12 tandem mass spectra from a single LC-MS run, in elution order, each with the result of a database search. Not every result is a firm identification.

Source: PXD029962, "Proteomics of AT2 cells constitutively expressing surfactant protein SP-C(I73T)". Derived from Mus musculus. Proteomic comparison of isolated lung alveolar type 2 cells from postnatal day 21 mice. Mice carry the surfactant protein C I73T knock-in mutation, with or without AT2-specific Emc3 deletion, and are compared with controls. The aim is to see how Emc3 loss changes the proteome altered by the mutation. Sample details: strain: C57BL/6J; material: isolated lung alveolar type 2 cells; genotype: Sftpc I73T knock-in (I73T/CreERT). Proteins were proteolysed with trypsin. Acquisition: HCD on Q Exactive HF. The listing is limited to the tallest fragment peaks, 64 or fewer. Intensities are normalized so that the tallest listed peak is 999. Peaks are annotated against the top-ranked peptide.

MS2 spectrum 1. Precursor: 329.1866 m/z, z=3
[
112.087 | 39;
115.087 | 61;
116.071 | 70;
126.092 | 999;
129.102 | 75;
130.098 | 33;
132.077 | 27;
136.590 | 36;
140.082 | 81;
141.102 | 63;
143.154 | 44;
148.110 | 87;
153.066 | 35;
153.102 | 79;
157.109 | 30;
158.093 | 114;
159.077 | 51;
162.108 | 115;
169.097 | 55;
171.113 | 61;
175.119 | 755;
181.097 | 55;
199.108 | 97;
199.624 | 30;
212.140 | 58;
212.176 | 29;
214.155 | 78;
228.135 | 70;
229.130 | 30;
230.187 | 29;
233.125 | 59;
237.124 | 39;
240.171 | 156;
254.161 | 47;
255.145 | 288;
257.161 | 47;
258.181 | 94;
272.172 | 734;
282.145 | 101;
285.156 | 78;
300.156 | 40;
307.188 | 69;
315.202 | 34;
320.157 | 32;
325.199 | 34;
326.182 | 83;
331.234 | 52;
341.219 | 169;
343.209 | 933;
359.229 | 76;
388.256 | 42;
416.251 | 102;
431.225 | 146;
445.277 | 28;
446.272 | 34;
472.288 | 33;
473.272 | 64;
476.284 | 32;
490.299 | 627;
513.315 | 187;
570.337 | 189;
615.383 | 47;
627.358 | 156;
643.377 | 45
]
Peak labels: 175.119 (y1) | 343.209 (y3) | 513.315 (y5) | 257.161 (y5^2) | 570.337 (y6) | 157.109 (y1-H2O) | 158.093 (y1-NH3) | 325.199 (y3-H2O) | 326.182 (y3-NH3) | 228.135 (int. GAV) | 341.219 (int. IGAV) | 112.087 (imm(R-NH3))
ID: SSQIGAVVS(-h2o)R [0.40]; something unlisted [0.60]
Precursor neutral mass: 984.538 Da

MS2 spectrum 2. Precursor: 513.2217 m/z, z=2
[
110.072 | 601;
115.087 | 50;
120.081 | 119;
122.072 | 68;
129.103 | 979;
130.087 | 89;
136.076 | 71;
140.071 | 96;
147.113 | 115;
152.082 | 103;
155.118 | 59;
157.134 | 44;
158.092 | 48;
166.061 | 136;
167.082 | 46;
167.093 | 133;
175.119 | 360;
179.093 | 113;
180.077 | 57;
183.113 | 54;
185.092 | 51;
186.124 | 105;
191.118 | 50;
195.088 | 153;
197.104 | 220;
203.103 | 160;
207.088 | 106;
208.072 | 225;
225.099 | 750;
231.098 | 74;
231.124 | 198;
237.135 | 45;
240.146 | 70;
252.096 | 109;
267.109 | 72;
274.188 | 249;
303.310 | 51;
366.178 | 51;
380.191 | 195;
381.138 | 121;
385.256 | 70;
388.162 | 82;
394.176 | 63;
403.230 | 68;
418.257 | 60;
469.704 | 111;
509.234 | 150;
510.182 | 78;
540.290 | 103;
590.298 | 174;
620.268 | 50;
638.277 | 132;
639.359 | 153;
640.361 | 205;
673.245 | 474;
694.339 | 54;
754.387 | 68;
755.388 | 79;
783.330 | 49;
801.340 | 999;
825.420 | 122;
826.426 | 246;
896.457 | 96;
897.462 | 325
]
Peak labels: 147.113 (y1) | 509.234 (y5) | 638.277 (y6) | 801.340 (y7) | 469.704 (y8^2) | 225.099 (b2) | 388.162 (b3) | 129.103 (y1-H2O) | 130.087 (y1-NH3) | 186.124 (y2-H2O) | 620.268 (y6-H2O) | 783.330 (y7-H2O) | 207.088 (b2-H2O) | 197.104 (a2) | 110.072 (imm(H)) | 136.076 (imm(Y))
ID: SHYEEGPGK and a sodium ion in place of a proton (+21.982 Da), position not fixed by the fragments [0.90]
Precursor neutral mass: 1024.429 Da

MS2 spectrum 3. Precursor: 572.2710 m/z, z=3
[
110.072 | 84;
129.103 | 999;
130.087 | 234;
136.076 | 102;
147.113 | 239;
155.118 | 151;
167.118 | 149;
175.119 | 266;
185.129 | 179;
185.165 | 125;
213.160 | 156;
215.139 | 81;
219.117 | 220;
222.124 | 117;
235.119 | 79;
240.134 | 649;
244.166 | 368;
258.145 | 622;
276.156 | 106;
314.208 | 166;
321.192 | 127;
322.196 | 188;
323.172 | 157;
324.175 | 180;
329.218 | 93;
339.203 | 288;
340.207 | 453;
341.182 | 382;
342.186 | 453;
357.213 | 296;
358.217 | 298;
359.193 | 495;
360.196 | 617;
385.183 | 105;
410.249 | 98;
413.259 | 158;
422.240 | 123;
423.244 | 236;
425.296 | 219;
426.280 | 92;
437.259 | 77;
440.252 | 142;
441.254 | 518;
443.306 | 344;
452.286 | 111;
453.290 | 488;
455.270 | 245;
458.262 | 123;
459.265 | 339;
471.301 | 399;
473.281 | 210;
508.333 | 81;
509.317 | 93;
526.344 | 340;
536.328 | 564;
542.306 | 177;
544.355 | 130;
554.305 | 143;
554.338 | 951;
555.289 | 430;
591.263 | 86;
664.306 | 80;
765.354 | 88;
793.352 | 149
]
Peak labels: 147.113 (y1) | 276.156 (y2) | 664.306 (b6) | 793.352 (b7) | 129.103 (y1-H2O) | 130.087 (y1-NH3) | 258.145 (y2-H2O) | 765.354 (a7) | 136.076 (imm(Y))
ID: SRAEGYEKTDDVSEK at M+1 [0.75]; something unlisted [0.25]
Precursor neutral mass: 1713.791 Da (M+1 peak)

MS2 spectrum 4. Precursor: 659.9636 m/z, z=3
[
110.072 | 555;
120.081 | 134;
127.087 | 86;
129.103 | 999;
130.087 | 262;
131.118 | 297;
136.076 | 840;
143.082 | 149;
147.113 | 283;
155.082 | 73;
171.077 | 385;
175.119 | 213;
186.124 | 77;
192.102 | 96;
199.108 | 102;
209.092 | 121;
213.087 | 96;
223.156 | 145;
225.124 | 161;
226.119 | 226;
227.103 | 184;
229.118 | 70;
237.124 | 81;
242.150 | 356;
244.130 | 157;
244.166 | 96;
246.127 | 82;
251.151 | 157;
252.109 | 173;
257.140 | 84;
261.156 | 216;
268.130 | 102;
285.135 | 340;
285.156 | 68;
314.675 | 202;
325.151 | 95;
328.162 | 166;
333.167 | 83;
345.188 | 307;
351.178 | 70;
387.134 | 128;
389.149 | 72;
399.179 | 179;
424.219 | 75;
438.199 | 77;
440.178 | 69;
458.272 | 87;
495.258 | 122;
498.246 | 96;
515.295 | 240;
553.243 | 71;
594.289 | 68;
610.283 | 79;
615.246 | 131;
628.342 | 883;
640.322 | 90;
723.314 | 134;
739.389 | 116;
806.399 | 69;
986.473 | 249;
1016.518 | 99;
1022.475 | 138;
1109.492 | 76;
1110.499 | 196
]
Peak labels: 175.119 (y1) | 345.188 (y3) | 458.272 (y4) | 515.295 (y5) | 628.342 (y6) | 314.675 (y6^2) | 986.473 (y10) | 440.178 (b5) | 328.162 (y3-NH3) | 268.130 (int. P(ox)GP) | 325.151 (int. GPP(ox)G) | 553.243 (int. PPGPM(ox)G)
ID: GDP(ox)GPPGPM(ox)GPP(ox)GGMP(ox)GLP(ox)GR [0.20]; GDPGP(ox)P(ox)GPMGPP(ox)GGMP(ox)GLP(ox)GR [0.05]; something unlisted [0.75]
The doubt is over which residue is modified.
Precursor neutral mass: 1976.869 Da

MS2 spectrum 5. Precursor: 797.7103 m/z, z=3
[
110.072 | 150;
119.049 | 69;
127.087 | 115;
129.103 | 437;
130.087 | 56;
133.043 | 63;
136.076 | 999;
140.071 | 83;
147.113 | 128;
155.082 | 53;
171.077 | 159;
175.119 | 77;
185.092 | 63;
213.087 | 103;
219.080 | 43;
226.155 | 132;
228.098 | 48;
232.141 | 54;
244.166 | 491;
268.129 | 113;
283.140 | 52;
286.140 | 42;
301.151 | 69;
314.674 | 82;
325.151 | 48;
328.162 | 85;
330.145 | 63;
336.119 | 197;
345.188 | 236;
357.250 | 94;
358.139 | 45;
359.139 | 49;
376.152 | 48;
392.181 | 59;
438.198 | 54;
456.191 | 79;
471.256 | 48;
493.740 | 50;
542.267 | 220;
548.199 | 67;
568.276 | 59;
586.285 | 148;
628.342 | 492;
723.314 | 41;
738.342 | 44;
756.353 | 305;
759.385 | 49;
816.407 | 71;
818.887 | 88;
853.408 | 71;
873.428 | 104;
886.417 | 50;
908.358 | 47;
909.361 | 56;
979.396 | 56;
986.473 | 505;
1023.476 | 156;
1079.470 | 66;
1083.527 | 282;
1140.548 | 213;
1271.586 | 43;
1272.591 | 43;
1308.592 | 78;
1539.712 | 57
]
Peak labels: 175.119 (y1) | 232.141 (y2) | 345.188 (y3) | 628.342 (y6) | 314.674 (y6^2) | 759.385 (y7) | 816.407 (y8) | 873.428 (y9) | 986.473 (y10) | 493.740 (y10^2) | 1083.527 (y11) | 542.267 (y11^2) | 1140.548 (y12) | 1271.586 (y13) | 286.140 (b3) | 471.256 (b5) | 586.285 (b6) | 756.353 (b8) | 853.408 (b9) | 1023.476 (b11) | 1308.592 (b14) | 328.162 (y3-NH3) | 268.129 (b3-H2O) | 568.276 (b6-H2O) | 738.342 (b8-H2O) | 127.087 (int. GP-CO) | 155.082 (int. GP) | 171.077 (int. P(ox)G) | 228.098 (int. P(ox)GG) | 301.151 (int. KGD) | 325.151 (int. GPP(ox)G) | 359.139 (int. P(ox)GGM) | 438.198 (int. P(ox)GPP(ox)G) | 456.191 (int. P(ox)GPMG) | 1272.591 (y13 M+1)
ID: DGIKGDP(ox)GPP(ox)GPMGPP(ox)GGMP(ox)GLP(ox)GR [0.70]; something unlisted [0.30]
Precursor neutral mass: 2390.109 Da

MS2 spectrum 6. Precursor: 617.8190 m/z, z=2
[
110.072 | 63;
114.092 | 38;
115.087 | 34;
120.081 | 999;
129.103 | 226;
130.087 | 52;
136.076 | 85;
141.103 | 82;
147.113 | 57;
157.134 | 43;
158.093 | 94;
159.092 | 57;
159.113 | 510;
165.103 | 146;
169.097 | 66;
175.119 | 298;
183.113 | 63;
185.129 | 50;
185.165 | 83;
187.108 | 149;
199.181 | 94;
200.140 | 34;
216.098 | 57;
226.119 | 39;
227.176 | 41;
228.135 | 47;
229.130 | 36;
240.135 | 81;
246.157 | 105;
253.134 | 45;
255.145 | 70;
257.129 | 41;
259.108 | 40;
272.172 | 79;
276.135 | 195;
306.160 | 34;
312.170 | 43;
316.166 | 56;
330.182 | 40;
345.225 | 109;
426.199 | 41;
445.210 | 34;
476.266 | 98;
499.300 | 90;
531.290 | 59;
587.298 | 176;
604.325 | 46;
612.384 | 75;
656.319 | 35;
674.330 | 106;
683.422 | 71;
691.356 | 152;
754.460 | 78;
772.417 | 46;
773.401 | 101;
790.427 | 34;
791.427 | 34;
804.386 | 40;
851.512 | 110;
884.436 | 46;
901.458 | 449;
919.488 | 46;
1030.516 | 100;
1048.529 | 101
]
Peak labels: 175.119 (y1) | 246.157 (y2) | 345.225 (y3) | 476.266 (y4) | 604.325 (y5) | 691.356 (y6) | 790.427 (y7) | 901.458 (y8) | 1048.529 (y9) | 187.108 (b2) | 445.210 (b4) | 158.093 (y1-NH3) | 229.130 (y2-NH3) | 587.298 (y5-NH3) | 674.330 (y6-NH3) | 772.417 (y7-H2O) | 773.401 (y7-NH3) | 884.436 (y8-NH3) | 1030.516 (y9-H2O) | 169.097 (b2-H2O) | 316.166 (b3-H2O) | 159.113 (a2) | 216.098 (int. SQ) | 259.108 (int. FQ(-nh3)) | 426.199 (int. Q(-nh3)VSQ) | 120.081 (imm(F)) | 791.427 (y7 M+1)
ID: SVFQ(-nh3)VSQMVAR [0.75]; something unlisted [0.25]
Precursor neutral mass: 1233.623 Da

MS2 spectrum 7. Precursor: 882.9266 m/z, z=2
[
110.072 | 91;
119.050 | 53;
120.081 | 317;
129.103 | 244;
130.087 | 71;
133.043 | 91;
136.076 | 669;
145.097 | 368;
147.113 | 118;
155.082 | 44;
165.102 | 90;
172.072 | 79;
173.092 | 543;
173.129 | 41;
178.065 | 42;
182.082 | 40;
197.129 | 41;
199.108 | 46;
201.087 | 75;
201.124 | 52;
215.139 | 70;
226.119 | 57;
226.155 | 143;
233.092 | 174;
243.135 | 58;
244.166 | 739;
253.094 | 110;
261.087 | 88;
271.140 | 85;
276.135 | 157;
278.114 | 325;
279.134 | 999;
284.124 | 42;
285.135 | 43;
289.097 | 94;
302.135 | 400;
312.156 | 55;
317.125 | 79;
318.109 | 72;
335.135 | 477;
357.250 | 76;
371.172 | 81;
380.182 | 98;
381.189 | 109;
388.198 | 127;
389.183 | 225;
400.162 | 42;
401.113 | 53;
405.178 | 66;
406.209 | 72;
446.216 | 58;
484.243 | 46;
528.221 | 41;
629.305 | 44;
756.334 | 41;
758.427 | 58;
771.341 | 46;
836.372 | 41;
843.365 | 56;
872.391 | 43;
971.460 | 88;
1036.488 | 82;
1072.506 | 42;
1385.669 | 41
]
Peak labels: 182.082 (y1) | 279.134 (y2) | 380.182 (y3) | 173.092 (b2) | 302.135 (b3) | 1385.669 (b12) | 155.082 (b2-H2O) | 284.124 (b3-H2O) | 484.243 (b5-H2O) | 145.097 (a2) | 173.129 (int. LS-CO) | 199.108 (int. TP) | 201.087 (int. AE) | 201.124 (int. LS) | 215.139 (int. EL-CO) | 243.135 (int. EL) | 253.094 (int. HD) | 276.135 (int. QF) | 285.135 (int. FH) | 381.189 (int. HDK) | 400.162 (int. FHD) | 528.221 (int. DQFH) | 110.072 (imm(H)) | 120.081 (imm(F)) | 136.076 (imm(Y))
ID: TAELSLDQFHDKTPY [0.25]; something unlisted [0.75]
Precursor neutral mass: 1763.839 Da

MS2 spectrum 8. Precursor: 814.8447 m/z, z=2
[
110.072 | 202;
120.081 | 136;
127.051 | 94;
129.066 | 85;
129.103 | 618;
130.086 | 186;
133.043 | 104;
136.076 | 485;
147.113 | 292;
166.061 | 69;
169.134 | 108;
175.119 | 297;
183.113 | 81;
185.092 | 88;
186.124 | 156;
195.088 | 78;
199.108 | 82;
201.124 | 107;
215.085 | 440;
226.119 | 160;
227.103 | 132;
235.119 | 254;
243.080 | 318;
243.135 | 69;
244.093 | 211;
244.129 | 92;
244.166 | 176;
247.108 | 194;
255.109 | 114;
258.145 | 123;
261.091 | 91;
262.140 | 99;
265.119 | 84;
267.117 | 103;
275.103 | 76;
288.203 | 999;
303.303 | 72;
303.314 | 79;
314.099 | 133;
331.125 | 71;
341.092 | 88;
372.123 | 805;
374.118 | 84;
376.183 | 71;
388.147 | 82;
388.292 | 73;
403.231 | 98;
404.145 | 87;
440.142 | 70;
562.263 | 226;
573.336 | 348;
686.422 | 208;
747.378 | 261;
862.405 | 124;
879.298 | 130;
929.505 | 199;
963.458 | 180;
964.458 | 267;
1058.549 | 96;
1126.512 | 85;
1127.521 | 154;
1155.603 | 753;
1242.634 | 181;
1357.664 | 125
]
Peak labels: 147.113 (y1) | 262.140 (y2) | 376.183 (y3) | 562.263 (y4) | 747.378 (y6) | 862.405 (y7) | 963.458 (y8) | 1126.512 (y9) | 243.080 (b2) | 372.123 (b3) | 129.103 (y1-H2O) | 130.086 (y1-NH3) | 244.129 (y2-H2O) | 215.085 (a2) | 136.076 (imm(Y))
ID: C(pyrocam)VEMYTDGKWNDK [0.75]; something unlisted [0.25]
Precursor neutral mass: 1627.675 Da

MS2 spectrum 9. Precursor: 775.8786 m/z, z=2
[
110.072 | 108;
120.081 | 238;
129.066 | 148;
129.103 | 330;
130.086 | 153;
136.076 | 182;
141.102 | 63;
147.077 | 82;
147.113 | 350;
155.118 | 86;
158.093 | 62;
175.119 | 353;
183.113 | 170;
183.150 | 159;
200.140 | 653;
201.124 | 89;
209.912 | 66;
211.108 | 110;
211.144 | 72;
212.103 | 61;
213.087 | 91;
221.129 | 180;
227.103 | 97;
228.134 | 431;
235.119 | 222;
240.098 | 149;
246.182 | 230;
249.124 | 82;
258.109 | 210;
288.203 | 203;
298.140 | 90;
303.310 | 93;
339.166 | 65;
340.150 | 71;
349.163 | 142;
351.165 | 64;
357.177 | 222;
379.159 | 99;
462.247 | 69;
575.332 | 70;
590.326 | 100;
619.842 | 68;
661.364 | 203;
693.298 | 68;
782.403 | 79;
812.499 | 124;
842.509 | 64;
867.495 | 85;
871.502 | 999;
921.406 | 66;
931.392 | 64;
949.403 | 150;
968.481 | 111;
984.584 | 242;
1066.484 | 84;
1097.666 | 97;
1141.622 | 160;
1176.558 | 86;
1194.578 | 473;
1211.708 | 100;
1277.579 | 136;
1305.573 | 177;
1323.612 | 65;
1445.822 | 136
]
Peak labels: 147.113 (y1) | 246.182 (y2) | 782.403 (y8) | 968.481 (y9) | 1194.578 (y11) | 1323.612 (y12) | 228.134 (b2) | 357.177 (b3) | 1305.573 (b12) | 129.103 (y1-H2O) | 130.086 (y1-NH3) | 1176.558 (y11-H2O) | 211.108 (b2-NH3) | 339.166 (b3-H2O) | 340.150 (b3-NH3) | 200.140 (a2) | 1277.579 (a12)
ID: NLEPEWAAAATEVK, carrying a sodium ion in place of a proton (+21.982 Da) at an undetermined site [0.40]; something unlisted [0.60]
Precursor neutral mass: 1549.743 Da

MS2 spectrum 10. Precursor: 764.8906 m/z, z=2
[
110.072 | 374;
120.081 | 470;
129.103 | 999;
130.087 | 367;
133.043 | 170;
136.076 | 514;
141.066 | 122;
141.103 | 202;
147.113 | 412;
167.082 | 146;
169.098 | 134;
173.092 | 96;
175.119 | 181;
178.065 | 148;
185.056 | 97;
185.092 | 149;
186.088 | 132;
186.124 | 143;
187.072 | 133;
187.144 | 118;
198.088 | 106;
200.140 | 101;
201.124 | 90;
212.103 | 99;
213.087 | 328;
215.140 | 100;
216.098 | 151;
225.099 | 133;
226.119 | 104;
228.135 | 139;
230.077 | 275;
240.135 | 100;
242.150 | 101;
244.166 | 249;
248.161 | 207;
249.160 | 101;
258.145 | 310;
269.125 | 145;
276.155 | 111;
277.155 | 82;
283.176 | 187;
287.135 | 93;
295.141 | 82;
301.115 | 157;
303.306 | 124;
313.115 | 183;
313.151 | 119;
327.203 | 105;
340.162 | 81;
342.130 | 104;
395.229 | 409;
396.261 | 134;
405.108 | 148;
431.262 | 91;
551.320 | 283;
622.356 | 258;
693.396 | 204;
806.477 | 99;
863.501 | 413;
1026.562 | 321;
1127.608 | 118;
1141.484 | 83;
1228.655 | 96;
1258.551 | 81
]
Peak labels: 147.113 (y1) | 248.161 (y2) | 395.229 (y3) | 551.320 (y5) | 622.356 (y6) | 693.396 (y7) | 806.477 (y8) | 863.501 (y9) | 1026.562 (y10) | 1127.608 (y11) | 1228.655 (y12) | 187.072 (b2) | 301.115 (b3) | 129.103 (y1-H2O) | 130.087 (y1-NH3) | 228.135 (int. AGV) | 242.150 (int. GLA) | 120.081 (imm(F)) | 136.076 (imm(Y))
ID: AN(deam)NTTYGLAAGVFTK [0.60]; ANN(deam)TTYGLAAGVFTK [0.40]
The doubt is over which residue is modified.
Precursor neutral mass: 1527.767 Da

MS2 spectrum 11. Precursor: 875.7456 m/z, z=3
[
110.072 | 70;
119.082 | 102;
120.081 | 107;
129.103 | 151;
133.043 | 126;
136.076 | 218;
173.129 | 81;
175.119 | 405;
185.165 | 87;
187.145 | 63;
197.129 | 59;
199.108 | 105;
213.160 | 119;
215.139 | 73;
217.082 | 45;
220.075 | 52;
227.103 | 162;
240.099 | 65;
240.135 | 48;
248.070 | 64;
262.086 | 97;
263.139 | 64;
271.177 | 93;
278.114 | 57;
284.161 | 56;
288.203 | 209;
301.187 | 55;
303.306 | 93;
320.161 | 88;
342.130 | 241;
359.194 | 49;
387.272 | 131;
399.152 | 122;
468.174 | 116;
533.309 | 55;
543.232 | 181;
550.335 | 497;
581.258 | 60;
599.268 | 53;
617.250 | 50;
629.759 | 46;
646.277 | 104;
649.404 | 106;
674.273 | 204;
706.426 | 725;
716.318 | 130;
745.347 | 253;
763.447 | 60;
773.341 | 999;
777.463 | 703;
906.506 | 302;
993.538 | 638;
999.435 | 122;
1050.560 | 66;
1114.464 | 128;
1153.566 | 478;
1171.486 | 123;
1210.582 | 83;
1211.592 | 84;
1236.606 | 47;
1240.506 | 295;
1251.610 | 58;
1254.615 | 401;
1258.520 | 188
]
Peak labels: 175.119 (y1) | 288.203 (y2) | 387.272 (y3) | 550.335 (y4) | 649.404 (y5) | 706.426 (y6) | 777.463 (y7) | 906.506 (y8) | 993.538 (y9) | 1153.566 (y10) | 1254.615 (y11) | 278.114 (b2) | 543.232 (b4) | 674.273 (b5) | 773.341 (b6) | 999.435 (b8) | 1114.464 (b9) | 1171.486 (b10) | 1258.520 (b11) | 629.759 (b11^2) | 271.177 (y2-NH3) | 533.309 (y4-NH3) | 1236.606 (y11-H2O) | 1240.506 (b11-H2O) | 646.277 (a5) | 745.347 (a6) | 185.165 (int. VL-CO) | 187.145 (int. LT-CO) | 197.129 (int. VP) | 199.108 (int. PE-CO) | 213.160 (int. VL) | 215.139 (int. LT) | 217.082 (int. SE) | 220.075 (int. C(cam)S-CO) | 227.103 (int. PE) | 248.070 (int. C(cam)S) | 262.086 (int. TC(cam)) | 263.139 (int. VY) | 320.161 (int. GVY) | 342.130 (int. PED) | 359.194 (int. GSLT) | 399.152 (int. PEDG) | 599.268 (int. PEDGSL) | 110.072 (imm(H)) | 133.043 (imm(C(cam))) | 136.076 (imm(Y))
ID: YNAH(cam)MVPEDGSLTC(cam)SEAGVYVLR [0.70]; something unlisted [0.30]
Precursor neutral mass: 2624.215 Da

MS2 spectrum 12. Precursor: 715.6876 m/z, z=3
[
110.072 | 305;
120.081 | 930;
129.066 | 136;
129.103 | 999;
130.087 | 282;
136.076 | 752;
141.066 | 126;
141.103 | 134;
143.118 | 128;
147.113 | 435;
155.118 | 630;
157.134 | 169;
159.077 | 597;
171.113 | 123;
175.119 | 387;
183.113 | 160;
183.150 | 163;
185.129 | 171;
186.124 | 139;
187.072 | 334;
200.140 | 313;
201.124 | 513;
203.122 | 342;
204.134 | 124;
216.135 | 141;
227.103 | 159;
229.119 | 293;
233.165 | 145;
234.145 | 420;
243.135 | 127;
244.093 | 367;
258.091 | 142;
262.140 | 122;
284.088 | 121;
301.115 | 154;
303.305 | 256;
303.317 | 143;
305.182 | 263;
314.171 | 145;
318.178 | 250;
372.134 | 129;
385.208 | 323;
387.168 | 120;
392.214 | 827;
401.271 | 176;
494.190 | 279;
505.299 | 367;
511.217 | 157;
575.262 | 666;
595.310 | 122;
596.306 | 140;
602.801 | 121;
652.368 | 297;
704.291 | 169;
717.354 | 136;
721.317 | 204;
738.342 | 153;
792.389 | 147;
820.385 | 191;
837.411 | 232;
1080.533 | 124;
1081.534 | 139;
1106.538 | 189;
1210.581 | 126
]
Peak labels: 147.113 (y1) | 234.145 (y2) | 305.182 (y3) | 392.214 (y4) | 505.299 (y5) | 652.368 (y6) | 1080.533 (y10) | 171.113 (b2) | 511.217 (b5) | 738.342 (b7) | 837.411 (b8) | 129.103 (y1-H2O) | 130.087 (y1-NH3) | 216.135 (y2-H2O) | 494.190 (b5-NH3) | 721.317 (b7-NH3) | 820.385 (b8-NH3) | 143.118 (a2) | 284.088 (int. GED(-h2o)) | 301.115 (int. EGN) | 385.208 (int. VVEG) | 120.081 (imm(F)) | 1081.534 (y10 M+1)
ID: LGED(-h2o)NINVVEGNEQFISASK [0.50]; LGE(-h2o)DNINVVEGNEQFISASK [0.35]
The doubt is over which residue is modified.
Precursor neutral mass: 2144.041 Da